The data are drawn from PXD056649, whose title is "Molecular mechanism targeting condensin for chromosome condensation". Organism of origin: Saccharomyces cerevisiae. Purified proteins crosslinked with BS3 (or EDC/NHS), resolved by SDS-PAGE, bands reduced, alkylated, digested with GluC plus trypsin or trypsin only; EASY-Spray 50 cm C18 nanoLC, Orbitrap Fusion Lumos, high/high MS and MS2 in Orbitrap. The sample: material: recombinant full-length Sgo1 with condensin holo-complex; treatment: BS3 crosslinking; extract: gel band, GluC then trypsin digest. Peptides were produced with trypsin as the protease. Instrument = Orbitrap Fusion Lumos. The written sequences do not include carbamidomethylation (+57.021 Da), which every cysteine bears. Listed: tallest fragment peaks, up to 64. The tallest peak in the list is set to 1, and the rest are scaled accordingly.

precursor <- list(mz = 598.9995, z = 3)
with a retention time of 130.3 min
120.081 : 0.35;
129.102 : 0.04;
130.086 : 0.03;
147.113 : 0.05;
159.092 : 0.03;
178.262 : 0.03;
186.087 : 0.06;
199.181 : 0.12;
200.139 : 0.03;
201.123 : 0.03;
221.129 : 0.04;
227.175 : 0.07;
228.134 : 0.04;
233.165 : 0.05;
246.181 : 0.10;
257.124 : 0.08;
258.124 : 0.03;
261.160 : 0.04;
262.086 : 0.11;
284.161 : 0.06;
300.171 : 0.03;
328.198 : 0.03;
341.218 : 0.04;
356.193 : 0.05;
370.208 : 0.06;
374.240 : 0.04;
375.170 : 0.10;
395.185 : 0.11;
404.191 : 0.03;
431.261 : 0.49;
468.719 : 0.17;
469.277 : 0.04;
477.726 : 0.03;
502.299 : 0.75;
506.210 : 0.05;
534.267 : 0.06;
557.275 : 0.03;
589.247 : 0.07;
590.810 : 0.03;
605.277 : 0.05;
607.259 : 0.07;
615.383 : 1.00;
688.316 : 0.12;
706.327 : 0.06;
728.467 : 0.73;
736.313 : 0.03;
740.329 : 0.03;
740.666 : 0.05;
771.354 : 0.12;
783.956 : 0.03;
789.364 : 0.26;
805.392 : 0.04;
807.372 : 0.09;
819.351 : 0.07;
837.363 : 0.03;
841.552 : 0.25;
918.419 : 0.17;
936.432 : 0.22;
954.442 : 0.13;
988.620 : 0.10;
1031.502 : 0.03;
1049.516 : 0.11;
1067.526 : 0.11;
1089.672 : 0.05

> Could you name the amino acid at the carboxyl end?
Lysine (K)

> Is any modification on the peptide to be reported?
No, none to report.

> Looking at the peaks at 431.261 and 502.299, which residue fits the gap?
It works out to 71.038, which fits alanine (A) (residue mass 71.037).

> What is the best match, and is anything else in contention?
1) TCLMTVTFLILAGQVK (prob. 0.99)

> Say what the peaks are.
120.081 imm(F), 129.102 y1-H2O, 130.086 y1-NH3, 147.113 y1, 186.087 internal-GQ, 199.181 internal-LI-CO, 200.139 internal-QV-CO, 201.123 internal-TV, 227.175 internal-LI, 228.134 internal-QV, 233.165 internal-FL-CO, 246.181 y2, 257.124 internal-AGQ, 261.160 internal-FL, 262.086 b2, 356.193 internal-AGQV, 370.208 internal-LAGQ, 374.240 y3, 375.170 b3, 431.261 y4, 502.299 y5, 506.210 b4, 589.247 b5-H2O, 607.259 b5, 615.383 y6, 688.316 b6-H2O, 706.327 b6, 728.467 y7, 789.364 b7-H2O, 807.372 b7, 841.552 y8, 936.432 b8-H2O, 954.442 b8, 988.620 y9, 1049.516 b9-H2O, 1067.526 b9, 1089.672 y10

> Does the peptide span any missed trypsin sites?
No missed sites.

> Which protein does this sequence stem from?
Condensin complex subunit 1 (YCS4, Q06156), residues 1033 to 1048.